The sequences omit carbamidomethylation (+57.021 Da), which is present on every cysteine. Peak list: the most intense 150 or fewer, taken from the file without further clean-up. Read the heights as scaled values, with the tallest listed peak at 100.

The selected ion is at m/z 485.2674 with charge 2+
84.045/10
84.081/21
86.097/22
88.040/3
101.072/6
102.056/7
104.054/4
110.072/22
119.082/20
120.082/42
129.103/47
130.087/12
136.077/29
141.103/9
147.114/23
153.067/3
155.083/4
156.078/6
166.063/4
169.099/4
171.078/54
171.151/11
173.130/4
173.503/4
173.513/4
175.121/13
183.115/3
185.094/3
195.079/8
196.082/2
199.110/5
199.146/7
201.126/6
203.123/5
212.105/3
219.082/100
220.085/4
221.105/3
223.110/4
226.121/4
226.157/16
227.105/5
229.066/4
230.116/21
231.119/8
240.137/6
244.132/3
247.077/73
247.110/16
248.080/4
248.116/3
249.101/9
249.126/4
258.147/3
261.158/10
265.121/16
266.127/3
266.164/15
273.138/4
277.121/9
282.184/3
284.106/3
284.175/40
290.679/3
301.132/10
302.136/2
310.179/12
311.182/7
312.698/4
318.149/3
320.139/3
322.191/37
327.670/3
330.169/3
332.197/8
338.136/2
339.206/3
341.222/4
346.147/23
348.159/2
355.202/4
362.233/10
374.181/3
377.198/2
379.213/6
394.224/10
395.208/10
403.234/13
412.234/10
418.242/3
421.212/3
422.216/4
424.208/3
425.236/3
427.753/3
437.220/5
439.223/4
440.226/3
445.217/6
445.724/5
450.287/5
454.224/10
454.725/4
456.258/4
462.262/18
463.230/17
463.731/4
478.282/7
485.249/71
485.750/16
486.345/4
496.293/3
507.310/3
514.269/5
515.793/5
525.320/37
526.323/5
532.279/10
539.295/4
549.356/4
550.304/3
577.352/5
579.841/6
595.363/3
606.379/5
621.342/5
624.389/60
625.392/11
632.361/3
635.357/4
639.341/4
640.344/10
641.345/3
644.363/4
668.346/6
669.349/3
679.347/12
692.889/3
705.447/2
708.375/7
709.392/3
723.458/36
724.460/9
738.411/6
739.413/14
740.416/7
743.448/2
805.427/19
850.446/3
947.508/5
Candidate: DMVVLQHK 0.99
Monoisotopic mass: 968.5113 Da; Mass error: +9.2 ppm
Interpreted peaks:
- Imm-Q-NH3, 84.045
- Imm-K-NH3, 84.081
- Imm-L/I, 86.097
- a1, 88.040
- Imm-Q, 101.072
- Imm-M, 104.054
- Imm-H, 110.072
- y1-H2O, 129.103
- y1-NH3, 130.087
- y1, 147.114
- a2, 219.082
- a2 isotope, 220.085
- b2-H2O, 229.066
- b2, 247.077
- b2 isotope, 248.080
- y2-H2O, 266.164
- y2, 284.175
- y5^2, 312.698
- a3, 318.149
- internal VLQ, 341.222
- b3, 346.147
- y6^2, 362.233
- internal LQH, 379.213
- y3-H2O, 394.224
- y3-NH3, 395.208
- y3, 412.234
- y7^2, 427.753
- b4, 445.217
- internal VLQH, 478.282
- y4-H2O, 507.310
- y4, 525.320
- y4 isotope, 526.323
- y5, 624.389
- y5 isotope, 625.392
- b6-H2O, 668.346
- b6-H2O isotope, 669.349
- y6, 723.458
- y6 isotope, 724.460

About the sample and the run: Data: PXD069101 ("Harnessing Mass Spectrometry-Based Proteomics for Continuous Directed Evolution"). The material is from Saccharomyces cerevisiae. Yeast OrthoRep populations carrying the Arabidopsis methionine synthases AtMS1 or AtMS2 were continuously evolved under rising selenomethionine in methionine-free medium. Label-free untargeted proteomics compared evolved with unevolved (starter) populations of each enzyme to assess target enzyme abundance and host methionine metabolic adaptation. Recorded for this sample: method: nano C18 LC, Orbitrap Fusion DDA, label-free. Digestion was done with trypsin. Precursor fragmentation: HCD.